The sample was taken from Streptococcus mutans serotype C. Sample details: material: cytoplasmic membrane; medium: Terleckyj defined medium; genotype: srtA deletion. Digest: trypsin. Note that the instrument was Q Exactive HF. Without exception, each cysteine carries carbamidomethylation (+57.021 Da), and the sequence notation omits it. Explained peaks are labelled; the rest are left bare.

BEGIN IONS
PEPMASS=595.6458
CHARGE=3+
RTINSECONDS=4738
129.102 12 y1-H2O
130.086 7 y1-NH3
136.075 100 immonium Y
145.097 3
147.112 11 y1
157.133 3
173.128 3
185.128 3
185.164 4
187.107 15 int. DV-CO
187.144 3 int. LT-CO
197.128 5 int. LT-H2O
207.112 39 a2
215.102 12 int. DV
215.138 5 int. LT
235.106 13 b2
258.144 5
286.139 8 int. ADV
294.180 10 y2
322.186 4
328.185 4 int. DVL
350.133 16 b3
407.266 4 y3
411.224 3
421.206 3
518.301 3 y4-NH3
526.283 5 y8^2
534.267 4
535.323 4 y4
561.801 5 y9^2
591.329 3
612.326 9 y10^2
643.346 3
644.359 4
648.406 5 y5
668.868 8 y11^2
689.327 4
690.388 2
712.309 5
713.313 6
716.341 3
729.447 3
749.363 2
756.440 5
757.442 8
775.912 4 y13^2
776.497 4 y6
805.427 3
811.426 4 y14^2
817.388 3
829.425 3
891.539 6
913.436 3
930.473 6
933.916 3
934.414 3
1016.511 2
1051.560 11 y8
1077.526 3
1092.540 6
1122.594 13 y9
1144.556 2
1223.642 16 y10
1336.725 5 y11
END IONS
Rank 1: YADVLTACDKIQLFK - 0.99
Modified residues: only the fixed ones
Elemental formula: C81H129N19O24S
Monoisotopic mass: 1783.9179 Da
Mass error: -1.3 ppm
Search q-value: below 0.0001
Residues whose order the peaks leave open: C8-D9